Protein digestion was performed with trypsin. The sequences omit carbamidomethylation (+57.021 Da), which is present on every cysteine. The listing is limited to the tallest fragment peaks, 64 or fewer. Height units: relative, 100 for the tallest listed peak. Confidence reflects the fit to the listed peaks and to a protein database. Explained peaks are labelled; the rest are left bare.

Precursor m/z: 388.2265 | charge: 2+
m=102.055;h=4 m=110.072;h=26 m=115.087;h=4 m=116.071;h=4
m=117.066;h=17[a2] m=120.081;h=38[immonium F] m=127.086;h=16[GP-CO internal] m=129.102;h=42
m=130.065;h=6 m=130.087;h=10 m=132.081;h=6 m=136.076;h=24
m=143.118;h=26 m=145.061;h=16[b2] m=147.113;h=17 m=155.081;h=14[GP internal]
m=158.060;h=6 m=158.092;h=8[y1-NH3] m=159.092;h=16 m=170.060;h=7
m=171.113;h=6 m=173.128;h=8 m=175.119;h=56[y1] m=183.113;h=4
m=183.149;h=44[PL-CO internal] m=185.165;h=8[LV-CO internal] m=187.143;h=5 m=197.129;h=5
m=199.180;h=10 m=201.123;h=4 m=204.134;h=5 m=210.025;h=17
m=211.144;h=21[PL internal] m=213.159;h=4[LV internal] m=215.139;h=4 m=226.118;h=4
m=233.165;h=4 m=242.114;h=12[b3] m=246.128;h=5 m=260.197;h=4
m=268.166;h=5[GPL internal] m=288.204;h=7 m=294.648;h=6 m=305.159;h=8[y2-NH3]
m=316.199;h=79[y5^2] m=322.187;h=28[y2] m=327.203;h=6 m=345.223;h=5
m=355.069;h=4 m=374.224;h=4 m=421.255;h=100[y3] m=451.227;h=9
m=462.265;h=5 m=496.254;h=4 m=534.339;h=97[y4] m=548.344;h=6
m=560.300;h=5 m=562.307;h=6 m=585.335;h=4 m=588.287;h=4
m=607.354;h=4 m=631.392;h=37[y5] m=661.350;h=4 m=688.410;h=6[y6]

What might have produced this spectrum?
SGPLVFR - 99%

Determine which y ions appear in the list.
y1, y2, y3, y4, y5 and y6.